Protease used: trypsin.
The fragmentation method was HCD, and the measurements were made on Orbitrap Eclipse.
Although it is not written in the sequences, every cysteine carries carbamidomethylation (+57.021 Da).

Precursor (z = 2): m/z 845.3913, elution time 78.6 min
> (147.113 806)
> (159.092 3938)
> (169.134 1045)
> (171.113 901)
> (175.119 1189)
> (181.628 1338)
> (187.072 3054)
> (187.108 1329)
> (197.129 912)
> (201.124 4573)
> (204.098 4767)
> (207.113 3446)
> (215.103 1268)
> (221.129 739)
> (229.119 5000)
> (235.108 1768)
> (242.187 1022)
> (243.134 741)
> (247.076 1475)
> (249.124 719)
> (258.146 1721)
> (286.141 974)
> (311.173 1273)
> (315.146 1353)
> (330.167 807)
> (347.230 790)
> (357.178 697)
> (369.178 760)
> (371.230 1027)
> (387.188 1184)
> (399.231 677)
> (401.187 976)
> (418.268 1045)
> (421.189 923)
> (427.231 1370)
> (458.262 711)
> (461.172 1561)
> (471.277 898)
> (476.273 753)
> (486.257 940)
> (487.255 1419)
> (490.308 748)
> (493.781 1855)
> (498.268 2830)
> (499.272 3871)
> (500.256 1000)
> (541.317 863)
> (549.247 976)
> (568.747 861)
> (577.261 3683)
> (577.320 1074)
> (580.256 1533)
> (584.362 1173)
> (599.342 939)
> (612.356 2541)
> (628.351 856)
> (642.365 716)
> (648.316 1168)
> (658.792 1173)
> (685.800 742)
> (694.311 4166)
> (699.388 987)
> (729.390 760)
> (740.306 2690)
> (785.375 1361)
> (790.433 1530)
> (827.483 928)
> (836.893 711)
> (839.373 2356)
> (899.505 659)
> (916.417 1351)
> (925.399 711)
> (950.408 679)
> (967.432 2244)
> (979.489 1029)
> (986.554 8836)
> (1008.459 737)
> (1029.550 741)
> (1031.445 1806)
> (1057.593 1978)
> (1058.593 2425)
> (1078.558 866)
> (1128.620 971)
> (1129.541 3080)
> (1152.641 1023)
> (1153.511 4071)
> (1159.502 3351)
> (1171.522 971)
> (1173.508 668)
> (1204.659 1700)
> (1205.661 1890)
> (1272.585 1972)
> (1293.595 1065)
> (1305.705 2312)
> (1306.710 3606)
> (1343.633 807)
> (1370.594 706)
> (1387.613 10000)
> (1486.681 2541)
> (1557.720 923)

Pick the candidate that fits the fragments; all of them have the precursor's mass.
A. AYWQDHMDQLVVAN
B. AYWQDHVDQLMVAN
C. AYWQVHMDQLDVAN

The answer is C, AYWQVHMDQLDVAN.

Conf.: 99%
Assignments: y2 at 204.098, b2 at 235.108, b3 at 421.189, b4 at 549.247, b5 at 648.316, b6 at 785.375, b7 at 916.417, b8 at 1031.445, b9 at 1159.502, b9++ at 580.256, b10 at 1272.585, b11 at 1387.613, b11++ at 694.311, b12 at 1486.681, b13 at 1557.720, y2-NH3 at 187.072, y3-NH3 at 286.141, b11-NH3 at 1370.594, b11-NH3++ at 685.800, a2 at 207.113, internal DQL at 357.178, Imm-W at 159.092